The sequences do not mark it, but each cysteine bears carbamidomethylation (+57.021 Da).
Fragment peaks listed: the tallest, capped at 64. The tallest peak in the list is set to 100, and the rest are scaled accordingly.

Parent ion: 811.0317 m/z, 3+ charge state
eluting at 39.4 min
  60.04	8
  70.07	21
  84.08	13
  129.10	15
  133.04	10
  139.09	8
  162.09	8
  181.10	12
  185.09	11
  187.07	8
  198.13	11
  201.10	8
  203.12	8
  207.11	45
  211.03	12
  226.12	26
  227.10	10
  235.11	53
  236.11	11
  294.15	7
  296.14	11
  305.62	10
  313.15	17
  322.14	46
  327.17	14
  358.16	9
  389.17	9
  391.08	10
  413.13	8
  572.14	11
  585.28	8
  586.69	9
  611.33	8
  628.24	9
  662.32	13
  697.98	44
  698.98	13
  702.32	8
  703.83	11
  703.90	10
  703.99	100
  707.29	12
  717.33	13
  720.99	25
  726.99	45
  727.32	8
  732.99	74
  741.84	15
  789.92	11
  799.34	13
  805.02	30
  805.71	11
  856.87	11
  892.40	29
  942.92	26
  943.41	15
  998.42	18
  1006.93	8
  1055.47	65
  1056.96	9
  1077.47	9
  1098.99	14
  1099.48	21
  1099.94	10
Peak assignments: y13^2+ at 741.84; y15^2+ at 856.87; y16^2+ at 892.40; y17^2+ at 942.92; y18^2+ at 1006.93; y19^2+ at 1055.47; y19^3+ at 703.99; y20^2+ at 1098.99; b2 at 235.11; b3 at 322.14; y18-17^2+ at 998.42; b7-17 at 702.32; a1 at 60.04; a2 at 207.11; a3 at 294.15; precursor-18^3+ at 805.02; internal SPQ at 313.15; internal PQT at 327.17; imm(P) at 70.07; imm(K-17) at 84.08; imm(C(cam)) at 133.04
Matches:
1. SFSPQTADDCPDDGKAQVTYTK 90%
Mods: only the fixed ones
Monoisotopic mass: 2430.0645 Da
Precursor error: +3.6 ppm
Intensity explained: 48%
Bond coverage: 7 of 21
Source protein: Lipoprotein (HFX_0491, I3R1W2)
Residues: 52-73
Organism: Haloferax mediterranei

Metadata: The sample is from Haloferax mediterranei ATCC 33500. The sample: strain: R-4 (ATCC 33500); material: membrane fraction (detergent micelles); genotype: wild type; treatment: anaerobic with 50 mM nitrate (denitrifying); time: 6 days anaerobic incubation; medium: 20% salt water with 0.5% yeast extract; extract: Triton X-100 solubilised membrane proteins; method: reversed-phase peptide LC, positive ESI QTOF, Auto MS/MS. Protease: trypsin. Dissociation method: CID.